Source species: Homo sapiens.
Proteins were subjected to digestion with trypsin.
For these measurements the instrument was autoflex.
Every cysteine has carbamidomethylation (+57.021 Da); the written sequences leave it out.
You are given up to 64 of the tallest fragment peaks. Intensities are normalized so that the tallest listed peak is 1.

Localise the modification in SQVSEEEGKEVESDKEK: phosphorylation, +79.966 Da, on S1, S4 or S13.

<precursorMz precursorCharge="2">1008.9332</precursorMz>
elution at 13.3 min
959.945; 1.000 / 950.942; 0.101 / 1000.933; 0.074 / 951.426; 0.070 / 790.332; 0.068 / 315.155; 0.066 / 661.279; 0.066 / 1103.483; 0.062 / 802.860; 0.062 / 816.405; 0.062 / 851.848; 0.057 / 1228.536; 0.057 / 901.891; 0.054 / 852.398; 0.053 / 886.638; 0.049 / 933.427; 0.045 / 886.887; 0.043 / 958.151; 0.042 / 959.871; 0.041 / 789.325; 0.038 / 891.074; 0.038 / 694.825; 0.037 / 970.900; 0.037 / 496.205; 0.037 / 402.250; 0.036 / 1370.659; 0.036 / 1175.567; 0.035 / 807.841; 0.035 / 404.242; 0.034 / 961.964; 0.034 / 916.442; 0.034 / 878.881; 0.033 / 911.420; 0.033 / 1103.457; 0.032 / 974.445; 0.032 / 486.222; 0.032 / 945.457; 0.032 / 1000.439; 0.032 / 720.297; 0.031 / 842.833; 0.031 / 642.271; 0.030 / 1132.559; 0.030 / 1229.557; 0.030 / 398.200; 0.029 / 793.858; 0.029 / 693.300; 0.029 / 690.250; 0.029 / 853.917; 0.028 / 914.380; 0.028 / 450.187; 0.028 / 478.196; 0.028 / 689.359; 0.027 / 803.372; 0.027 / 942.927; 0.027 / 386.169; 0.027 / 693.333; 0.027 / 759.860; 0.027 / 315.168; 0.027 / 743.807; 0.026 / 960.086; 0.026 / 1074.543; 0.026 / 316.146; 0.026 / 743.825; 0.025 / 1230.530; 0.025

The location is S13: SQVSEEEGKEVES[+79.9663]DKEK. On the basis of b7 at 789.325, b10 at 1103.483 and y10 at 1228.536, the site that fits is S13, not S4. ion(s): y14(2+) at 851.848, b10 at 1103.483 and y10 at 1228.536 | fits: S13 | does not fit: S1.

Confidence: 99%
Fragment matches:
precursor-98(2+): 959.95
precursor-17(2+) 13C: 1000.93
b10: 1103.48
y14-98(2+): 802.86
y7-98: 816.41
y14(2+): 851.85
y10: 1228.54
y15-98(2+): 852.40
b16-98(2+): 886.89
b7: 789.33
y12-98(2+): 694.83
y16-98(2+): 916.44
b9: 974.45
y8-98: 945.46
precursor-17(2+): 1000.44
b6-18: 642.27
y7: 914.38
b3: 315.17
y12(2+): 743.83